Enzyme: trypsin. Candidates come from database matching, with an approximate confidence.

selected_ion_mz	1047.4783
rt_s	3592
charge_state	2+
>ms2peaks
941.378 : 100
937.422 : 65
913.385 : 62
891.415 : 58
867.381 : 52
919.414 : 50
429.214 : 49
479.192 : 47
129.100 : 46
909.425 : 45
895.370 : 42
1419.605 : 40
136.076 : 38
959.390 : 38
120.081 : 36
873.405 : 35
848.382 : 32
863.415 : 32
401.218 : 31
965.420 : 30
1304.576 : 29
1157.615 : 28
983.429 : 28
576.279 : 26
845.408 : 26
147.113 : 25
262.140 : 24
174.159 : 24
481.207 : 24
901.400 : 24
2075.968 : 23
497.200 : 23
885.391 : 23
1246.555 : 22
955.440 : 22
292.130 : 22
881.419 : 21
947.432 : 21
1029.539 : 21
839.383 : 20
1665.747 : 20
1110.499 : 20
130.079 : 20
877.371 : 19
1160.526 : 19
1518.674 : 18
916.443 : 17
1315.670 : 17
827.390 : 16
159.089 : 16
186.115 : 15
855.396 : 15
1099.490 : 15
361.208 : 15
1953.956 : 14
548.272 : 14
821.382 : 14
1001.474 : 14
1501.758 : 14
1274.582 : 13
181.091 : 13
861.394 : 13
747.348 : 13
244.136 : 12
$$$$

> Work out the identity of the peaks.
147.113 y1; 262.140 y2; 361.208 y3; 747.348 y6; 1110.499 y9; 1304.576 y11; 1419.605 y12; 1518.674 y13; 1665.747 y14; 429.214 b4; 576.279 b5; 1099.490 b10; 1246.555 b11; 867.381 b15 2+; 965.420 b17-H2O 2+; 401.218 a4; 120.081 immonium F

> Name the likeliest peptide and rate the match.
{"[-17.0265]-QGFLFVDGHDFTQEEVDK": "99%"}